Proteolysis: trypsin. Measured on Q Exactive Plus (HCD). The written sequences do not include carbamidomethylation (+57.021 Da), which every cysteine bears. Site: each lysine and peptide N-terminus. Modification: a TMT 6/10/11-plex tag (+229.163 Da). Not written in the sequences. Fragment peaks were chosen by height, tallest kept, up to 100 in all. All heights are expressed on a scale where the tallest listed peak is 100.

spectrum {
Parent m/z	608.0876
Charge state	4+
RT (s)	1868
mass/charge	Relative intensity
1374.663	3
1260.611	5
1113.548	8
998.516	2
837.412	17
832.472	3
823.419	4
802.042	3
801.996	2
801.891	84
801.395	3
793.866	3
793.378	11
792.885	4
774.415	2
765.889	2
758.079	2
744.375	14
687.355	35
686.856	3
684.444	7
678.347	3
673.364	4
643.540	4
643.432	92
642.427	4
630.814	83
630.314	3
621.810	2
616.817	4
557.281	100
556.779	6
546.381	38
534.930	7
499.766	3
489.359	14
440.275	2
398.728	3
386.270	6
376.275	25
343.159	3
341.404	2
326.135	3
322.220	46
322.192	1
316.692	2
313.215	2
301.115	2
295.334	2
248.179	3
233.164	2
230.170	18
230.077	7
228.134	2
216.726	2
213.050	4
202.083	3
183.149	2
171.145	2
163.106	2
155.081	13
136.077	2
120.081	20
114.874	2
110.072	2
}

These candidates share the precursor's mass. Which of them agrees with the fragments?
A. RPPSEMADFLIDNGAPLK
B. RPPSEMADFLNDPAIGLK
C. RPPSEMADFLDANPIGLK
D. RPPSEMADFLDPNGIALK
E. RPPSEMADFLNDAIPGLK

Which one? E, RPPSEMADFLNDAIPGLK. How many b and y ions does each candidate match? 11 for A, 14 for B, 13 for C, 11 for D and 16 for E.

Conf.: 99%
Peak labels: b8^2 557.281; y4 643.432; b12^2 801.891; b9^2 630.814; y4^2 322.220; y3 546.381; b10^2 687.355; y1 376.275; immonium F 120.081; intact tag 230.170; b13^2 837.412; y2 489.359; b11^2 744.375; internal-PG 155.081; b12-NH3^2 793.378; b8 1113.548; internal-ND 230.077; b1 386.270; b9 1260.611; b12-H2O^2 792.885; internal-LND 343.159; b5^2 398.728; b7^2 499.766; b10-H2O^2 678.347; internal-ND-CO 202.083; internal-LN 228.134; internal-NDA 301.115; b9-H2O^2 621.810